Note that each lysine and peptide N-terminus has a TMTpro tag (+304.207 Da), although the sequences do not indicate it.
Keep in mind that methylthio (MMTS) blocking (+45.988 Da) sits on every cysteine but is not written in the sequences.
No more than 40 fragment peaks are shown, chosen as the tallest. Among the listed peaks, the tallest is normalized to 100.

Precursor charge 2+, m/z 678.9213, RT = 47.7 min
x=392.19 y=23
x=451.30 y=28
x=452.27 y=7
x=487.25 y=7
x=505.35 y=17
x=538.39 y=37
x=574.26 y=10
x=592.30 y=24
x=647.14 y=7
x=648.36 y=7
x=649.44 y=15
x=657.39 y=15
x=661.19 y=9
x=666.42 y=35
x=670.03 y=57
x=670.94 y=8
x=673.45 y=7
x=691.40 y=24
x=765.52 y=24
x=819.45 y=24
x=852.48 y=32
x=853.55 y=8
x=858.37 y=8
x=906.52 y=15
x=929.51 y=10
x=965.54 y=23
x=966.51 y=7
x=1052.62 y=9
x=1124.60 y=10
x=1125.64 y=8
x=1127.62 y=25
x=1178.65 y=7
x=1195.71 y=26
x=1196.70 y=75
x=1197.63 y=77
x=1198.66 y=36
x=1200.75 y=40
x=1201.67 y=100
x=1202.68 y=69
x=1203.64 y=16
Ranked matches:
1) SLSVQSK (prob. 99%)
Chemical formula: C47[13C]14H107N11[15N]4O18 | Mass error: +0.8 ppm | Matched intensity: 44% | Bonds covered: 6 of 6 | Organism: Homo sapiens
Assignments: 392.19 (b1), 451.30 (y1), 452.27 (y1 isotope), 487.25 (b2-H2O), 505.35 (b2), 538.39 (y2), 574.26 (b3-H2O), 592.30 (b3), 648.36 (y3-H2O), 649.44 (y3-NH3), 666.42 (y3), 670.03 (precursor-H2O++), 673.45 (b4-H2O), 691.40 (b4), 765.52 (y4), 819.45 (b5), 852.48 (y5), 853.55 (y5 isotope), 906.52 (b6), 965.54 (y6), 966.51 (y6 isotope)

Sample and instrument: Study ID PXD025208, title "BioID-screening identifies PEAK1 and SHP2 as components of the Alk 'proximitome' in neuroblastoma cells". Taxonomy: Homo sapiens. Recorded for this sample: strain: neuroblastoma cell line expressing inducible ALK-BirA*; material: cells; extract: streptavidin pull-down of biotinylated proteins. Protein cleavage by trypsin. Spectra were recorded on Orbitrap Fusion Lumos using CID fragmentation. Expect fragment mass errors of up to 0.5 m/z.